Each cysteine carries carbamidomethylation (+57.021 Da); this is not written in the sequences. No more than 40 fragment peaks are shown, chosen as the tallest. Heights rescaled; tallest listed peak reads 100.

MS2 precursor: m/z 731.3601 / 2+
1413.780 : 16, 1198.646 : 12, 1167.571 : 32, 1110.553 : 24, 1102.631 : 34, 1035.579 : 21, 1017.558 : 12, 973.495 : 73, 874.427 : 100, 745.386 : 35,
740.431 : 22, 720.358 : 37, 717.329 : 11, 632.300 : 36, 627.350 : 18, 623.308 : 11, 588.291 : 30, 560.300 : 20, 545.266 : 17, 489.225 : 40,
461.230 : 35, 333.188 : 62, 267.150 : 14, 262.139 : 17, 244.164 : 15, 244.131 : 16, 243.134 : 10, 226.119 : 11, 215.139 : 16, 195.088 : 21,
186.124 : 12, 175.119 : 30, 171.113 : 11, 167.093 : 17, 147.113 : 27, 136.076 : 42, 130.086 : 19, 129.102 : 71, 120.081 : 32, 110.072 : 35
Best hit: FFGHVEISPDGTR
Confidence: 99%
Modifications: none
Molecular formula: C66H96N18O20
Error: +0.6 ppm
Matched intensity: 62%
Bond coverage: 9 of 12
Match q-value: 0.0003
Source protein: Alpha-1,4 glucan phosphorylase (LOC100827967, I1HTF8)
Position in protein: 196-208
Species: Brachypodium distachyon
Observed mass: 1460.706 Da
Order not shown by the fragments: P9-D10, G11-T12
Peak annotations: 110.072 (imm(H)) | 120.081 (imm(F)) | 167.093 (internal GH-28) | 175.119 (y1) | 195.088 (internal GH) | 215.139 (internal EI-28) | 243.134 (internal EI) | 267.150 (a2) | 333.188 (y3) | 461.230 (a4) | 489.225 (b4) | 545.266 (y5) | 560.300 (a5) | 588.291 (b5) | 632.300 (y6) | 717.329 (b6) | 745.386 (y7) | 874.427 (y8) | 973.495 (y9) | 1110.553 (y10) | 1167.571 (y11)

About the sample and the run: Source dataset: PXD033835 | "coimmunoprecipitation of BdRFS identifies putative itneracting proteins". Material from Brachypodium distachyon was analysed. Sample details: material: leaf; health: healthy; extract: co-immunoprecipitation eluate, in-gel trypsin digest. Protease for the digest: trypsin. Data acquired on Q Exactive HF. Multiply charged fragments may be listed at their singly charged m/z, since the data were charge-deconvoluted.